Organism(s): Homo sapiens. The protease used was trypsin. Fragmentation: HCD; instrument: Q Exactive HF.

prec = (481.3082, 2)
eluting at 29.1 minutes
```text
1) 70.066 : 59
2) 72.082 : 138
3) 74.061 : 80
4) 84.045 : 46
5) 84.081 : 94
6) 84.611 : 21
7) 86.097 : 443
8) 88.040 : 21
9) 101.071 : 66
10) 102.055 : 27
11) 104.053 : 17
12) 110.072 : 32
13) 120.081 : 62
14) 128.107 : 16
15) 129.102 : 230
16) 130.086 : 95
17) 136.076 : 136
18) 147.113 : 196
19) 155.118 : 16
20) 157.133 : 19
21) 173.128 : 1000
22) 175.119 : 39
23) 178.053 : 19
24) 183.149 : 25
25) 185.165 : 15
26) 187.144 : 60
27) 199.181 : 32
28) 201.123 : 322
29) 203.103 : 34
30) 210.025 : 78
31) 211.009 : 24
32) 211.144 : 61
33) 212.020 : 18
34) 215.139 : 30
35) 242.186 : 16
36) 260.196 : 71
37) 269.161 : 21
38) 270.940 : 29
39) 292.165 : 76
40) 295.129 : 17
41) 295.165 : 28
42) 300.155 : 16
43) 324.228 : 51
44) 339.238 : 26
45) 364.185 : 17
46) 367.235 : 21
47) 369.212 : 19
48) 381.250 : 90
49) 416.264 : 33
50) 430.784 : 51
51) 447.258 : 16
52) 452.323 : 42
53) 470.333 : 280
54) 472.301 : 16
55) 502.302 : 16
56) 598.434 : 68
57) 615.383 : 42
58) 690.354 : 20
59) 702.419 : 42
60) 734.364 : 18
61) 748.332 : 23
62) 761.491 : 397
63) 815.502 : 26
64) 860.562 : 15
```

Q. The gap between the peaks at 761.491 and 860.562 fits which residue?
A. The gap is 99.071, which matches valine (V), residue mass 99.068.

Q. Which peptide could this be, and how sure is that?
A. TVYKPIIK
Confidence in the match: 0.99

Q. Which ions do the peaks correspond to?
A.
70.066 → imm(P)
72.082 → imm(V)
74.061 → a1
84.081 → imm(K-NH3)
86.097 → imm(L/I)
129.102 → y1-H2O
130.086 → y1-NH3
136.076 → imm(Y)
147.113 → y1
173.128 → a2
183.149 → internal PI-CO
201.123 → b2
211.144 → internal PI
242.186 → y2-H2O
260.196 → y2
292.165 → internal YK
324.228 → internal PII
339.238 → internal KPI
364.185 → b3
381.250 → y6^2
430.784 → y7^2
452.323 → y4-H2O
470.333 → y4
472.301 → precursor-H2O^2
502.302 → internal YKPI
598.434 → y5
702.419 → b6
761.491 → y6
815.502 → b7
860.562 → y7